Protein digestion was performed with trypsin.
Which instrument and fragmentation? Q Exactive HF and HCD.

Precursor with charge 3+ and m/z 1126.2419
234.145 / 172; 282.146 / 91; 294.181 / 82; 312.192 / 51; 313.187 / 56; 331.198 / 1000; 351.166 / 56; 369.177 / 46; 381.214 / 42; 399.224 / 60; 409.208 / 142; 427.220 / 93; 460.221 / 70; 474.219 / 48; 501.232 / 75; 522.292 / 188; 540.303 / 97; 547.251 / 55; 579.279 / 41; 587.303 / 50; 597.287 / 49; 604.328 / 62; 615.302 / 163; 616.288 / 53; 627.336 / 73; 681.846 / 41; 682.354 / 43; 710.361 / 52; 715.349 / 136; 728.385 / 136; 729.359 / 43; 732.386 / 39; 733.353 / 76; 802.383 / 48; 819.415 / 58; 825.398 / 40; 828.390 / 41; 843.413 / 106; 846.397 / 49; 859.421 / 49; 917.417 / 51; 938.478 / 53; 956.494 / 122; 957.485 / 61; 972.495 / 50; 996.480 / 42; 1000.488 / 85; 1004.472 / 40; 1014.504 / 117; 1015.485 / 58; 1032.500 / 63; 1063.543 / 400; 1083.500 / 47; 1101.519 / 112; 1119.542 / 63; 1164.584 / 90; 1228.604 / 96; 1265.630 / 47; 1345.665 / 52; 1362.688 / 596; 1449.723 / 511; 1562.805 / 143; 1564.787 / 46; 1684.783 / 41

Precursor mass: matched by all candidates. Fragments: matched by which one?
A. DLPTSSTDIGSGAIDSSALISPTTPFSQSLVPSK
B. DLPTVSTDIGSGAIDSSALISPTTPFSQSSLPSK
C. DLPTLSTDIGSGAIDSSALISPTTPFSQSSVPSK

C (DLPTLSTDIGSGAIDSSALISPTTPFSQSSVPSK). The number of matched b and y ions is 3 for A, 4 for B and 19 for C.

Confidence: 0.99
Fragment matches:
y2+ 234.145
int. LPT-H2O 294.181
int. LPT 312.192
y3-H2O+ 313.187
y3+ 331.198
a4+ 399.224
b4-H2O+ 409.208
b4+ 427.220
int. PFSQ 460.221
b5-H2O+ 522.292
b5+ 540.303
int. PFSQS 547.251
y6-NH3+ 587.303
y6+ 604.328
int. PTLSTD 615.302
b6+ 627.336
y13++ 681.846
y13++ M+1 682.354
b7+ 728.385
y7+ 732.386
y8+ 819.415
b8-H2O+ 825.398
b8+ 843.413
b9-H2O+ 938.478
b9+ 956.494
y10+ 1063.543
y11+ 1164.584
b13+ 1228.604
y12+ 1265.630
y13-NH3+ 1345.665
y13+ 1362.688
y14+ 1449.723
y15+ 1562.805